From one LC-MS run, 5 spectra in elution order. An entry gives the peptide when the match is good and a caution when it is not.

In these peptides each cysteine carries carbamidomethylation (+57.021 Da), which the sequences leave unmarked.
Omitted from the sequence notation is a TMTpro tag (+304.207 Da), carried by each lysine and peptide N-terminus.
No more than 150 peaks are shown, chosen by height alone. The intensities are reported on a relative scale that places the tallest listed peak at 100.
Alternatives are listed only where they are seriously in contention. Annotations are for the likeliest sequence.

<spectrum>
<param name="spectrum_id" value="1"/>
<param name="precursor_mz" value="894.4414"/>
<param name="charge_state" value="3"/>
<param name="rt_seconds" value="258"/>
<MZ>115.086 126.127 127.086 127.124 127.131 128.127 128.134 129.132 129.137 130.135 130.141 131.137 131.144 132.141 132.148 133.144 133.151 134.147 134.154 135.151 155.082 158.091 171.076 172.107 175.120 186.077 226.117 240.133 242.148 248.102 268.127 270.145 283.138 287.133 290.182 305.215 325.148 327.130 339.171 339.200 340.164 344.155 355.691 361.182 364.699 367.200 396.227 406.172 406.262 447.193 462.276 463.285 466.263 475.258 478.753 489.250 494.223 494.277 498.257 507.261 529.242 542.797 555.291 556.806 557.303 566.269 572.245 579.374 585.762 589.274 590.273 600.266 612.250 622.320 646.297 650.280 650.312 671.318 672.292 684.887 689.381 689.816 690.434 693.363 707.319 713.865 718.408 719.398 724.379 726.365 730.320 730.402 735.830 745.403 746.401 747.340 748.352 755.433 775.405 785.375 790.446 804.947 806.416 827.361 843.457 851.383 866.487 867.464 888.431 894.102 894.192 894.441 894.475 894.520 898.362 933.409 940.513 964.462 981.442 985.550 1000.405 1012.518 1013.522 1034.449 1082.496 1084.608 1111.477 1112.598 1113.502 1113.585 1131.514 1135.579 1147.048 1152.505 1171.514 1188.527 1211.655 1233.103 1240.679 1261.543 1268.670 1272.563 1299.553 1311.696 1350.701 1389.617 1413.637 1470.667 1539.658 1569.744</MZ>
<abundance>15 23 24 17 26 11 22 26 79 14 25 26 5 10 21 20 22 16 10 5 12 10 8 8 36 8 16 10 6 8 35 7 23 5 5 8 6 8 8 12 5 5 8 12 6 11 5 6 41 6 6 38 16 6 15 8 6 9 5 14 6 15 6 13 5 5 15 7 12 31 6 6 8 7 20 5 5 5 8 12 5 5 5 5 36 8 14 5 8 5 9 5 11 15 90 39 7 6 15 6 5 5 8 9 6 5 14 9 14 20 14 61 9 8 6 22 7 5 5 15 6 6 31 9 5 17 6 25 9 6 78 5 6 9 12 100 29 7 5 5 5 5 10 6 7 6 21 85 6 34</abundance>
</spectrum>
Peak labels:
175.120,y1
361.182,y3
589.274,y5
646.297,y6
747.340,y7
933.409,y9
1034.449,y10
1131.514,y11
566.269,y11++
1188.527,y12
1413.637,y14
707.319,y14++
1470.667,y15
735.830,y15++
1569.744,y16
785.375,y16++
406.262,b1
463.285,b2
689.381,b4
746.401,b5
843.457,b6
1013.522,b8
1112.598,b9
1211.655,b10
1268.670,b11
158.091,y1-NH3
287.133,y2-NH3
344.155,y3-NH3
572.245,y5-NH3
730.320,y7-NH3
1113.502,y11-H2O
1171.514,y12-NH3
585.762,y12-H2O++
1299.553,y13-NH3
650.280,y13-NH3++
718.408,a5
1240.679,a11
888.431,prec-H2O+++
894.441,prec+++
127.086,internal GP-CO
155.082,internal GP
171.076,internal GP(+15.99)
226.117,internal PQ
268.127,internal P(+15.99)GP
270.145,internal P(+15.99)GV
283.138,internal GPQ
325.148,internal GPP(+15.99)G
340.164,internal GPQG
367.200,internal PP(+15.99)GV
466.263,internal PP(+15.99)GVV
494.223,internal P(+15.99)P(+15.99)GPP(+15.99)
305.215,tag ion
126.127,tag reporter
127.124,tag reporter
127.131,tag reporter
128.127,tag reporter
128.134,tag reporter
129.132,tag reporter
129.137,tag reporter
130.135,tag reporter
130.141,tag reporter
131.137,tag reporter
131.144,tag reporter
132.141,tag reporter
132.148,tag reporter
133.144,tag reporter
133.151,tag reporter
134.147,tag reporter
134.154,tag reporter
135.151,tag reporter
590.273,y5 isotope
Leading candidate: TGP(+15.99)P(+15.99)GPP(+15.99)GVVGPQGPTGETGPMGER
Posterior probability: 0.75

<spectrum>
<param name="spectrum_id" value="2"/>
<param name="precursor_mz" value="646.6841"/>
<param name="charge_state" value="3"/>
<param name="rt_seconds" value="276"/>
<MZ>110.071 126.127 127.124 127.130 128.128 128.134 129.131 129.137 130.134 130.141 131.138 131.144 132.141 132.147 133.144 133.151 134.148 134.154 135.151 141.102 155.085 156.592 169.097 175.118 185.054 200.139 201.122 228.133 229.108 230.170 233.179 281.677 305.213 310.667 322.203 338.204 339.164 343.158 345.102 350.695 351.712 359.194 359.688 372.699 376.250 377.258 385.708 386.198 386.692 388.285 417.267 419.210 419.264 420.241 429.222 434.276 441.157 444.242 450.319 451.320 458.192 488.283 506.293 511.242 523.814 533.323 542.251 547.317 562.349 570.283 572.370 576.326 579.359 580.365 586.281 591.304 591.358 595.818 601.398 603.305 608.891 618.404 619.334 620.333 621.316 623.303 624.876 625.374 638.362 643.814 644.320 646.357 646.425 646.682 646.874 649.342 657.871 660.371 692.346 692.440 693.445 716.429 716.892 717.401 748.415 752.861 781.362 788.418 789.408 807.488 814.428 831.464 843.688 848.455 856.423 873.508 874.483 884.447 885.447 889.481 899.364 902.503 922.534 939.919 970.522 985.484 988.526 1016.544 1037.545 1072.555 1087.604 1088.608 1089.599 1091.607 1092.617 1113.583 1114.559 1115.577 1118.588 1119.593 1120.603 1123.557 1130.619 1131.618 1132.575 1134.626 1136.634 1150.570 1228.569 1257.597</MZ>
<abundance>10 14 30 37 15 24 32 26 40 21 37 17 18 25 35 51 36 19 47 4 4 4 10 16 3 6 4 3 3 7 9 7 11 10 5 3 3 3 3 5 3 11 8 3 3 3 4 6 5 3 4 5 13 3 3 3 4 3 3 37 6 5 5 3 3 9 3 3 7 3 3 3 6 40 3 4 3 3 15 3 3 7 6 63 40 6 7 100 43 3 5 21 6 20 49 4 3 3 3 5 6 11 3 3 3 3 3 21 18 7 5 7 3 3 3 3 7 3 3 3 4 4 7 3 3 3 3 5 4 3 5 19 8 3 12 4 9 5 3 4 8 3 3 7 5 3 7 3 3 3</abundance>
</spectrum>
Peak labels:
451.320,y1
580.365,y2
693.445,y3
807.488,y4
922.534,y5
1037.545,y6
716.892,y10++
419.264,b1
506.293,b2
620.333,b3
788.418,b5
1016.544,b7
562.349,y2-H2O
281.677,y2-H2O++
488.283,b2-H2O
603.305,b3-NH3
1228.569,b9-NH3
646.682,prec+++
345.102,internal N(+0.98)DN
458.192,internal LN(+0.98)DN
305.213,tag ion
126.127,tag reporter
127.124,tag reporter
127.130,tag reporter
128.128,tag reporter
128.134,tag reporter
129.131,tag reporter
129.137,tag reporter
130.134,tag reporter
130.141,tag reporter
131.138,tag reporter
131.144,tag reporter
132.141,tag reporter
132.147,tag reporter
133.144,tag reporter
133.151,tag reporter
134.148,tag reporter
134.154,tag reporter
135.151,tag reporter
717.401,y10++ isotope
Leading candidate: NSNPALN(+0.98)DNLEK
Posterior probability: 0.85
Lower-ranked matches: NSN(+0.98)PALNDNLEK (prob. 0.10)

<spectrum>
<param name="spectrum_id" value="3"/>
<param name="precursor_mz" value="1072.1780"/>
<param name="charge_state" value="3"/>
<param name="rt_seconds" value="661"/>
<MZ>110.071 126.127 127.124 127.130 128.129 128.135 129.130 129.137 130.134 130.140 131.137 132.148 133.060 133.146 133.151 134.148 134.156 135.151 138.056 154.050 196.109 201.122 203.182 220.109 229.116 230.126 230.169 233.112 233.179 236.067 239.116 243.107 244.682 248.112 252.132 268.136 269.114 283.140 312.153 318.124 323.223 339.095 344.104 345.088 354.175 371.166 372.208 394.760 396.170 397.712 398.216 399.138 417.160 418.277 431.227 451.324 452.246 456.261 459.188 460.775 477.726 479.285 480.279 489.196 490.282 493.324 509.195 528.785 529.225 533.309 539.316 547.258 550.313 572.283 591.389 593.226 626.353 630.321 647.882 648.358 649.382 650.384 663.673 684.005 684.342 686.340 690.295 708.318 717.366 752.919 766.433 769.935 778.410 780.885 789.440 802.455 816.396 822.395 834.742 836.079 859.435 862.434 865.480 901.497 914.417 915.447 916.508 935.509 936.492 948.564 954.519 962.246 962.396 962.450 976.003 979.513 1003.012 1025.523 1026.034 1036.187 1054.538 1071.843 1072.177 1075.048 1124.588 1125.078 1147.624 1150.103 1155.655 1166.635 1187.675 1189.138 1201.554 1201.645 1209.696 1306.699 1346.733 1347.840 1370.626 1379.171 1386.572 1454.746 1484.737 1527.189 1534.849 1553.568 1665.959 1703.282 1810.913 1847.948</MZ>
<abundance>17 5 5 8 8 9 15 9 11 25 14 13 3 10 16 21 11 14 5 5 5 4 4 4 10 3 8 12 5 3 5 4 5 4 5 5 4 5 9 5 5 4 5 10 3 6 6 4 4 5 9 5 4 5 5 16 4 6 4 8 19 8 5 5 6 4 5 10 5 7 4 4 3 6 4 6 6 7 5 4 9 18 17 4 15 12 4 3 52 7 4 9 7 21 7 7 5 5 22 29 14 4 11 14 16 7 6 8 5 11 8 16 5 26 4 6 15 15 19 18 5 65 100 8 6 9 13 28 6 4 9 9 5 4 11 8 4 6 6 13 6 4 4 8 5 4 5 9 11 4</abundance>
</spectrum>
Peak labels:
233.112,y2
397.712,b5++
528.785,b7++
859.435,b13++
1025.523,b16++
1075.048,b17++
1124.588,b18++
417.160,y4-H2O
1201.554,y21-H2O++
1847.948,b14-NH3
1071.843,prec+++
110.071,imm H
126.127,tag reporter
127.124,tag reporter
127.130,tag reporter
128.129,tag reporter
128.135,tag reporter
129.130,tag reporter
129.137,tag reporter
130.134,tag reporter
130.140,tag reporter
131.137,tag reporter
132.148,tag reporter
133.146,tag reporter
133.151,tag reporter
134.148,tag reporter
134.156,tag reporter
135.151,tag reporter
398.216,b5++ isotope
1072.177,prec+++ isotope
Leading candidate: GASHHVYADQPHIFNAVVEEICDSVD with an M+1 precursor
Posterior probability: 0.40

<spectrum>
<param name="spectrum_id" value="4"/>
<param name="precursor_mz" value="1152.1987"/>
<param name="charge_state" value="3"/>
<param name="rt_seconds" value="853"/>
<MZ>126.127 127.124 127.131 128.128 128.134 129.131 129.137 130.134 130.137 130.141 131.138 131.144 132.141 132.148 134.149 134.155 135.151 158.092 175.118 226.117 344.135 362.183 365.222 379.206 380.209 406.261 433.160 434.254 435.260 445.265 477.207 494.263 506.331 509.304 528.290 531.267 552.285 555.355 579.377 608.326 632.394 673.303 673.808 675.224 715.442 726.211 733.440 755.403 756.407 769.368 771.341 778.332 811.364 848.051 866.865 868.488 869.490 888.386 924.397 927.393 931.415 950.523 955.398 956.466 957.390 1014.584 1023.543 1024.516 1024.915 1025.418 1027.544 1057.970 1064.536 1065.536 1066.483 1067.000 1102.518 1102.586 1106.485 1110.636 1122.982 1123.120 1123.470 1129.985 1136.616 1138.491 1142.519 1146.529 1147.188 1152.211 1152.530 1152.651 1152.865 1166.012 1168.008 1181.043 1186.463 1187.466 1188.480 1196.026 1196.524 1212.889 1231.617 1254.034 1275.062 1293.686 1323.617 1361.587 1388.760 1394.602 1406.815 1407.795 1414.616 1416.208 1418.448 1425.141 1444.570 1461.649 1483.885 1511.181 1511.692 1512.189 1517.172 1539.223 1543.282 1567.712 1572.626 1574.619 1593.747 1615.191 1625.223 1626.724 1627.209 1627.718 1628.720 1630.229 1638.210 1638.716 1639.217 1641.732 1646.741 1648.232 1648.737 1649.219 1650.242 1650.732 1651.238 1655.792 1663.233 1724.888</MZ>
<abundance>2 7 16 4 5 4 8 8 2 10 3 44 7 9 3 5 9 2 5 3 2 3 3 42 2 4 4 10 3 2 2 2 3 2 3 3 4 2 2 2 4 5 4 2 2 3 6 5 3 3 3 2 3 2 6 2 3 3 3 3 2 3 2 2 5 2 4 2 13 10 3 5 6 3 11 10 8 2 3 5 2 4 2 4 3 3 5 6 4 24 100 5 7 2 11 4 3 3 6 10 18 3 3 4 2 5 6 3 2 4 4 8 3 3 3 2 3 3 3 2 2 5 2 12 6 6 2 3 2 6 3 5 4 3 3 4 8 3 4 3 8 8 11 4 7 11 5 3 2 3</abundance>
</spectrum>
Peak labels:
175.118,y1
379.206,y3
1293.686,y13
1066.483,y20++
1196.026,y23++
1361.587,y26++
1461.649,y28++
1511.181,y29++
434.254,b1
632.394,b3
733.440,b4
1064.536,b7
1323.617,b10
158.092,y1-NH3
362.183,y3-NH3
477.207,y4-NH3
1388.760,y14-H2O
1057.970,y20-NH3++
715.442,b4-H2O
406.261,a1
1146.529,prec-NH3+++
126.127,tag reporter
127.124,tag reporter
127.131,tag reporter
128.128,tag reporter
128.134,tag reporter
129.131,tag reporter
129.137,tag reporter
130.134,tag reporter
130.137,tag reporter
130.141,tag reporter
131.138,tag reporter
131.144,tag reporter
132.141,tag reporter
132.148,tag reporter
134.149,tag reporter
134.155,tag reporter
135.151,tag reporter
380.209,y3 isotope
435.260,b1 isotope
1065.536,b7 isotope
1196.524,y23++ isotope
1511.692,y29++ isotope
1512.189,y29++ 2nd isotope
Leading candidate: EVVTSEDGSDCPEAMDLGTLSGIGTLDGFR plus a sodium ion in place of a proton (+21.982 Da), site not determined
Posterior probability: 0.40

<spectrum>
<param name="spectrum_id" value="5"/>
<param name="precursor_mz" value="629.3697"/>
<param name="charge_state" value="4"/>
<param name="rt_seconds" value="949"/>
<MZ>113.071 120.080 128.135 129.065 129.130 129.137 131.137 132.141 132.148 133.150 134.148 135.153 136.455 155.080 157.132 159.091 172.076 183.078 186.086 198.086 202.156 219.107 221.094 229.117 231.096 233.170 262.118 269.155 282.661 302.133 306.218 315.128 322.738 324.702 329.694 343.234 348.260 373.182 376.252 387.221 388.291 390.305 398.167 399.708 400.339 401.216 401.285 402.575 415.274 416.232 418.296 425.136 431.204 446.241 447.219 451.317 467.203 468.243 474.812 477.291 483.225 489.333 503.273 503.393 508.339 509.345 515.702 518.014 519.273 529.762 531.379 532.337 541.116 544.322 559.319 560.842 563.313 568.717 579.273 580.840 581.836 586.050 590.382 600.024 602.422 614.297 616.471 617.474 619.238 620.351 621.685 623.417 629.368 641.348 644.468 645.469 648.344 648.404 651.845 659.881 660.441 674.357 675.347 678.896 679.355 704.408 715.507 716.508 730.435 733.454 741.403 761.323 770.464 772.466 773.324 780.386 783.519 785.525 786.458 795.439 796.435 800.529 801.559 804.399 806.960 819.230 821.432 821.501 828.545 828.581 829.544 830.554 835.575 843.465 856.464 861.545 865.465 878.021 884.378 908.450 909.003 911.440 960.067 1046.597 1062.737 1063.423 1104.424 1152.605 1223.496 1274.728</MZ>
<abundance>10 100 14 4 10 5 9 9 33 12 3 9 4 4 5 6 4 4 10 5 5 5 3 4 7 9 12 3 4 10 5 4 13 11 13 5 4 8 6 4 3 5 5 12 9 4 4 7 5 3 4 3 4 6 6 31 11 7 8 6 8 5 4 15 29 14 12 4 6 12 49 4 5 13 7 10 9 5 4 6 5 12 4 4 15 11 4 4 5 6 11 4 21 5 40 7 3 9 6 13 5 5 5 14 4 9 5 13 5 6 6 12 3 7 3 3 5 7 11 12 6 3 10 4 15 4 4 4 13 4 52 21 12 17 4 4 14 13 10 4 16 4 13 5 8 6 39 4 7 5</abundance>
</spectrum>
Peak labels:
451.317,y1
508.339,y2
843.465,y12++
418.296,b1
531.379,b2
644.468,b3
715.507,b4
829.544,b5
390.305,a1
503.393,a2
616.471,a3
629.368,prec++++
302.133,internal AQ(+0.98)T
446.241,internal LANF
120.080,imm F
128.135,tag reporter
129.130,tag reporter
129.137,tag reporter
131.137,tag reporter
132.141,tag reporter
132.148,tag reporter
133.150,tag reporter
134.148,tag reporter
135.153,tag reporter
509.345,y2 isotope
645.469,b3 isotope
830.554,b5 isotope
Leading candidate: ILLANFLAQ(+0.98)TEALM(+15.99)RGK
Posterior probability: 0.45

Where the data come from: Sample: Homo sapiens. Sample details: run type: fraction series; material: spinal cord tissue; extract: high-pH reversed-phase peptide fraction; fraction: 54. Digestion of the proteins employed trypsin. For these measurements the instrument was Orbitrap Astral and fragmentation was done by HCD.